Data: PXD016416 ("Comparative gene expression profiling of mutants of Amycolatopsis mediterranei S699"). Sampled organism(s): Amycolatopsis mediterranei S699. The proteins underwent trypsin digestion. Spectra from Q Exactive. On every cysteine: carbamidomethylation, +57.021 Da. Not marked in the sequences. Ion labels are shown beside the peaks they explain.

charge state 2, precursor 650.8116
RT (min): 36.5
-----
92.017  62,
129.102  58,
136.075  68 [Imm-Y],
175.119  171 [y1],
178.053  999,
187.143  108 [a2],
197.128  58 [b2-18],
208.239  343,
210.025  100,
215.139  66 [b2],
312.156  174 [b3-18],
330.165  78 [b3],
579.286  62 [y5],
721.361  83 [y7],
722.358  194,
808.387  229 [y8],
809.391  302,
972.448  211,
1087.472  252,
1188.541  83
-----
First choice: LTDYSAAGFAER
Conf.: very strong
Also possible: none
Elemental formula: C57H85N15O20
Monoisotopic mass: 1299.6095 Da
Explained intensity: 30%
Bonds covered: 6 of 11
Protein match: DUF885 domain-containing protein (RAM_11845, A0A9R0U7N8)
Location: 32-43
Neutral mass: 1299.609 Da
Stretches of unproven order: L1-T2, G8-E11